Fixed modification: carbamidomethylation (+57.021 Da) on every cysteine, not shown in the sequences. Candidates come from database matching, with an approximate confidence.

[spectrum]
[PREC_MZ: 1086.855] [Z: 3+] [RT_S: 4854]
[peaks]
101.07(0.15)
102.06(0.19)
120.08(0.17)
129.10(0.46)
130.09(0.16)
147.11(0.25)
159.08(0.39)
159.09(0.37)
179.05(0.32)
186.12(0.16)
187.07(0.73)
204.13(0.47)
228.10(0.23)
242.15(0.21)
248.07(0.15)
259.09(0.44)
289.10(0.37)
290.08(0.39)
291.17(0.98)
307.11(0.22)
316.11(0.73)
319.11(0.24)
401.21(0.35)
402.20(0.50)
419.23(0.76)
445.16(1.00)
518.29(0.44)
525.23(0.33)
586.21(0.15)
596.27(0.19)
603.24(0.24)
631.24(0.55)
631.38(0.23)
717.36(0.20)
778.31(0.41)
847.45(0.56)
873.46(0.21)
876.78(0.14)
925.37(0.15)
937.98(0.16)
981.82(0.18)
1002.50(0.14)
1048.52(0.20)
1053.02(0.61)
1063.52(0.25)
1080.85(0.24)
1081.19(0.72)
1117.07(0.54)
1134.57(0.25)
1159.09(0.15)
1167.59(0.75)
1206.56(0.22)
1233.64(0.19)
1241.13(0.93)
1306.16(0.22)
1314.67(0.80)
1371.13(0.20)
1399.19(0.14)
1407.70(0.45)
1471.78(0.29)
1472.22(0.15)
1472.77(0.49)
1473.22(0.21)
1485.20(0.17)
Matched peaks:
* 147.11 = y1 +K
* 204.13 = y2 +G
* 291.17 = y3 +S
* 419.23 = y4 +Q
* 518.29 = y5 +V
* 631.38 = y6 +L
* 847.45 = y8 +SE
* 1063.52 = y10 +TN[+0.9840]
* 1134.57 = y11 +A
* 1233.64 = y12 +V
* 873.46 = y16(2+)
* 937.98 = y17(2+) +E
* 1002.50 = y18(2+) +E
* 1053.02 = y19(2+) +T
* 1117.07 = y20(2+) +K
* 1167.59 = y21(2+) +T
* 1241.13 = y22(2+) +F
* 1314.67 = y23(2+) +F
* 1407.70 = y24(2+) +W
* 1472.22 = y25(2+) +E
* 981.82 = y25(3+)
* 187.07 = b2 +DA
* 316.11 = b3 +E
* 445.16 = b4 +E
* 631.24 = b5 +W
* 778.31 = b6 +F
* 925.37 = b7 +F
* 1206.56 = b20(2+)
* 1371.13 = b23(2+) +SEL
* 129.10 = y1-H2O
* 130.09 = y1-NH3
* 186.12 = y2-H2O
* 401.21 = y4-H2O
* 402.20 = y4-NH3
* 1159.09 = y21-NH3(2+)
* 1399.19 = y24-NH3(2+)
* 159.08 = a2
* 603.24 = a5
* 1080.85 = precursor-H2O(3+)
* 1081.19 = precursor-NH3(3+)
* 259.09 = internal-EE
* 101.07 = immonium Q
* 102.06 = immonium E
* 120.08 = immonium F
* 159.09 = immonium W
Peptide candidates:
1) DAEEWFFTKTEELNREVATN[+0.9840]SELVQSGK (prob. 0.98)
Calculated monoisotopic mass: 3257.5364 Da; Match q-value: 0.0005; Protein: Keratin, type I cytoskeletal 14 (KRT14, P02533); Protein positions: 301-328; Species: Homo sapiens; Neutral mass: 3257.543 Da; Residues the ladder does not order: D1-A2, L13-E16, T19-N20, S21-E22

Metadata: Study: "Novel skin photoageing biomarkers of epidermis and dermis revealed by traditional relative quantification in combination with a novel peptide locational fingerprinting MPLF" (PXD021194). The sample analysed here came from Homo sapiens. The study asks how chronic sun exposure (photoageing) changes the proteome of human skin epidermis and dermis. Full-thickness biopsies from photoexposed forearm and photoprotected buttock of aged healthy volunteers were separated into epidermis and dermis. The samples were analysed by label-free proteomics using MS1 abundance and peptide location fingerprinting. The sample: material: skin epidermis. The proteins underwent trypsin digestion. These are HCD spectra acquired on Q Exactive.